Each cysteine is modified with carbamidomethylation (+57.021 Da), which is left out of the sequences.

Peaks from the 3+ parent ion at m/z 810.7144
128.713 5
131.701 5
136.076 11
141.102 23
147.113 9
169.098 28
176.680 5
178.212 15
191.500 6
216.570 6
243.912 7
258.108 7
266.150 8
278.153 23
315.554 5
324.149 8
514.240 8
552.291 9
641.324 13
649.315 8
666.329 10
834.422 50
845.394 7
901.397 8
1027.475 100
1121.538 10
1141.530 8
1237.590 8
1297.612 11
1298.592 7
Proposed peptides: {"APPPPPYNPTQENPSSDYTVMK": "90%"}
Modifications: none; Chemical formula: C108H160N26O36S; Calculated monoisotopic mass: 2429.1209 Da; Explained intensity: 70%; Bond coverage: 8 of 21; Protein: LIM domain-containing protein jub (LOC113493261, A0A7E5VF89); Residues: 261-282; Observed mass: 2429.121 Da; Order not shown by the fragments: A1-P2, P4-N8, P9-E12, P14-D17, Y18-V20
Fragment ions: {"y(9)": 1027.48, "b(8)": 834.42, "b(2)": 169.10, "a(2)": 141.10, "y(2)": 278.15, "y(5)": 641.32, "immonium Y": 136.08, "int. PPPPYN": 666.33, "y(1)": 147.11, "y(10)": 1141.53, "y(9)²⁺": 514.24, "b(3)": 266.15, "int. QE": 258.11}

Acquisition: Species in the dataset: Spodoptera frugiperda and Trichoplusia ni. The sample: strain: High Five; material: cells; extract: tryptic peptides, high pH reversed-phase prefractionated; method: MaxQuant Andromeda peak list, HCD FTMS. The peptides result from digestion with trypsin. The peak lists were processed by MaxQuant, which moves fragments of known charge to their 1+ m/z.